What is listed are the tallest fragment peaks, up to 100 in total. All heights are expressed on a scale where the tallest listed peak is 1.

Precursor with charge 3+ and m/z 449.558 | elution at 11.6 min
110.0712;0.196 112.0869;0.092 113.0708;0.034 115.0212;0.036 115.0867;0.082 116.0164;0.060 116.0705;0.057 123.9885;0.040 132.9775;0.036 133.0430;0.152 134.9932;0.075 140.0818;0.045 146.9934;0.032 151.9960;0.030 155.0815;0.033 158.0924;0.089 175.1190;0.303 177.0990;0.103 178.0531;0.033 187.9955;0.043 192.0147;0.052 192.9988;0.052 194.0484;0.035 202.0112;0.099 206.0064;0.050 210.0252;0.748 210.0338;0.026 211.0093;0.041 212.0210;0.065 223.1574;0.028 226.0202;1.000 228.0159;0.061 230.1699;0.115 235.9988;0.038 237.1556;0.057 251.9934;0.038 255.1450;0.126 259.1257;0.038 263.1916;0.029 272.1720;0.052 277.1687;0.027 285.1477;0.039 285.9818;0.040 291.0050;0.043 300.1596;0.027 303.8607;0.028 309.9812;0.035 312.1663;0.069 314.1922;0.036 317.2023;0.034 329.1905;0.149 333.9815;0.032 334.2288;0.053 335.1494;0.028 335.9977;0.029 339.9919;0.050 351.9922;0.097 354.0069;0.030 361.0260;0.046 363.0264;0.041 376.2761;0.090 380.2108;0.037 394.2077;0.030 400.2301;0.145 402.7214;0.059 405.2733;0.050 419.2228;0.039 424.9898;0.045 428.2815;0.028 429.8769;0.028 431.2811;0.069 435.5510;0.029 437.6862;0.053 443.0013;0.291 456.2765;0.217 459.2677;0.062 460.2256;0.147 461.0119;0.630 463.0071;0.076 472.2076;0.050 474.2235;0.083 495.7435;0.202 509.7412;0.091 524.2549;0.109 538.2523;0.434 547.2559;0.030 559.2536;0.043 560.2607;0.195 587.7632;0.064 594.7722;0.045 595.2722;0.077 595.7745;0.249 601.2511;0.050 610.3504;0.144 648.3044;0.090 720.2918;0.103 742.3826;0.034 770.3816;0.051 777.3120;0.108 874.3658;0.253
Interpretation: (+229.16)-SRPGC(+57.02)C(+57.02)AGPR, 0.99
Modifications: a TMT 6/10/11-plex tag on the N-terminus, carbamidomethylation on C5 and carbamidomethylation on C6
Elemental formula: C50[13C]4H92N19[15N]O16S2
Calculated mass: 1345.6546 Da
Backbone bonds with an ion: 9 of 9
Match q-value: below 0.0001
Protein: Serpin B6 (Serpinb6a, F8WIV2)
Observed mass: 1345.652 Da
Residues whose order the peaks leave open: none
Fragment ions: 538.2523 (b8^2); 175.1190 (y1); 874.3658 (y8); 456.2765 (b2-NH3); 560.2607 (y5); 133.0430 (imm(C(cam))); 329.1905 (y3); 400.2301 (y4); 610.3504 (b4-NH3); 255.1450 (y2-NH3); 230.1699 (tag ion); 777.3120 (y7); 720.2918 (y6); 112.0869 (imm(R-NH3)); 509.7412 (b7^2); 158.0924 (y1-NH3); 474.2235 (b6^2); 312.1663 (y3-NH3); 237.1556 (b2^2); 437.6862 (y8^2); 272.1720 (y2); 770.3816 (b5-NH3); 314.1922 (b4^2); 317.2023 (b1); 394.2077 (b5^2); 277.1687 (b3-NH3^2)

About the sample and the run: The material is from Mus musculus. Experimental condition: strain: C57BL/6N; sex: male and female mixed in TMT set. For digestion, trypsin was used. The instrument was Orbitrap Exploris 240, and the fragmentation method was HCD.